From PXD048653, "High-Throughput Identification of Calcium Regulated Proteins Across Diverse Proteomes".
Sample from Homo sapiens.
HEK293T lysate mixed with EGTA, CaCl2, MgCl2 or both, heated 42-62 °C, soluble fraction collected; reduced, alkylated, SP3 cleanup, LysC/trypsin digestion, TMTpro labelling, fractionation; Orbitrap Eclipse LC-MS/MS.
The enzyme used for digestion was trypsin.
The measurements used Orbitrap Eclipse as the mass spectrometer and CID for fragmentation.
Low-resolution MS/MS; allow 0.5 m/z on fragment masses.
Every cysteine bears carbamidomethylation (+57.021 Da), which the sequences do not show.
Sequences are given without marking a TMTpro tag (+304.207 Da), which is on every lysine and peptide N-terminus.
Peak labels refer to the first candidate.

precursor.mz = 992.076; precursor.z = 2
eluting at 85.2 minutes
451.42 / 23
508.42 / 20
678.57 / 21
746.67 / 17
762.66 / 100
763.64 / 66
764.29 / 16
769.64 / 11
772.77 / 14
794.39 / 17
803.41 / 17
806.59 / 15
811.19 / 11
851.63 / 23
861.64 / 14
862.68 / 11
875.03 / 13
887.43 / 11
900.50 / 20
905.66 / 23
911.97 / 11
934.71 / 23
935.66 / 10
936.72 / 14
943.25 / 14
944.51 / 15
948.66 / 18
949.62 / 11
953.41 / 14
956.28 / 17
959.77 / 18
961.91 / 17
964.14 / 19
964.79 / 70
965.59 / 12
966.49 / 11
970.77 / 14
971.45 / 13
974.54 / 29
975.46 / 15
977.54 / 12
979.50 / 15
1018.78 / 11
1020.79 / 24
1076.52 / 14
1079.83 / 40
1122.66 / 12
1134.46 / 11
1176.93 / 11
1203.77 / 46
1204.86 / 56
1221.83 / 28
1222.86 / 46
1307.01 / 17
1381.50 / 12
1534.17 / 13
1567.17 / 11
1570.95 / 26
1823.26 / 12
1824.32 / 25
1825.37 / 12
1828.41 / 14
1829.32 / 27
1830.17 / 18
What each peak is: y1 451.42, y4 762.66, y5 861.64, y6 948.66, y9 1307.01, b5 934.71, b7 1122.66, b8 1221.83, b6-NH3 1018.78, b8-H2O 1203.77, b8-NH3 1204.86, b5 iso1 935.66, y6 iso1 949.62
Top hit: IMQQETSVPTLK
Est. probability: 0.99
Formula: C75[13C]14H153N17[15N]4O26S
Theoretical neutral mass: 1982.1367 Da
Matched intensity: 28%
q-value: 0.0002
Protein: FMR1-interacting protein NUFIP2 (NUFIP2, Q7Z417)
Location: 244-255
Residues whose order the peaks leave open: I1-Q3, Q4-E5, P9-L11